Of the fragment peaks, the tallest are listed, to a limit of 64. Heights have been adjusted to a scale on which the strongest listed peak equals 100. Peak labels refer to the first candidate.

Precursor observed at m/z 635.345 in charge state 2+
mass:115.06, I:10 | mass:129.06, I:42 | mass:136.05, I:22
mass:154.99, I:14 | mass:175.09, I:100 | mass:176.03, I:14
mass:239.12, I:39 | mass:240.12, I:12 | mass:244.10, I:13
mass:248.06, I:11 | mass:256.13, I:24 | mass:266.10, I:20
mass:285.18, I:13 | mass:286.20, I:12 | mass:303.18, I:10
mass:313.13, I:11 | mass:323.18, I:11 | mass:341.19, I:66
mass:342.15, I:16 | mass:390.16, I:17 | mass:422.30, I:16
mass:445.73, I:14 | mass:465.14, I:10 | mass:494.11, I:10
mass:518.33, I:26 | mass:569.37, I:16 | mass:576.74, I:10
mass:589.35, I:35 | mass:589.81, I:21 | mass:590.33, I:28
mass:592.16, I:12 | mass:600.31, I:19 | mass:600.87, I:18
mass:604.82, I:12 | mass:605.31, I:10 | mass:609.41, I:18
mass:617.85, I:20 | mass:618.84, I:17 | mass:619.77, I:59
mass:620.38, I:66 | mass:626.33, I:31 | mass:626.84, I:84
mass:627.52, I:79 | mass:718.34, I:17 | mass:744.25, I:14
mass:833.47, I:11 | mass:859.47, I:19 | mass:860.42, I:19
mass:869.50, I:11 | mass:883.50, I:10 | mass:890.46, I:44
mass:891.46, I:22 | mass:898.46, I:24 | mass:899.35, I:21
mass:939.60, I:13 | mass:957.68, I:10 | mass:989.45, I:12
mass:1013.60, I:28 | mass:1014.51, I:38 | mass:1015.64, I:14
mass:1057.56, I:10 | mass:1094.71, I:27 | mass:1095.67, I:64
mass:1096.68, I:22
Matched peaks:
m/z 129.06: a1
m/z 175.09: y1
m/z 239.12: b2-NH3
m/z 256.13: b2
m/z 285.18: a3
m/z 313.13: b3
m/z 422.30: a4
m/z 620.38: b6
m/z 626.33: precursor-H2O++
m/z 1014.51: y9
m/z 1015.64: y9 iso1
m/z 1095.67: b10
m/z 1096.68: b10 iso1
Proposed sequence: RVGHGIKMSER
Match probability: 90%
Competing matches: none
Modified residues: none
Elemental formula: C52H92N20O15S
Share of listed intensity explained: 31%
Bonds covered: 4 of 10
Precursor neutral mass: 1268.675 Da

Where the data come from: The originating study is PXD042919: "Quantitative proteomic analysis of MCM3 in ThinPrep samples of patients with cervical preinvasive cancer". The sample originates from Homo sapiens. Protease: trypsin. Low-resolution MS/MS; allow 0.5 m/z on fragment masses.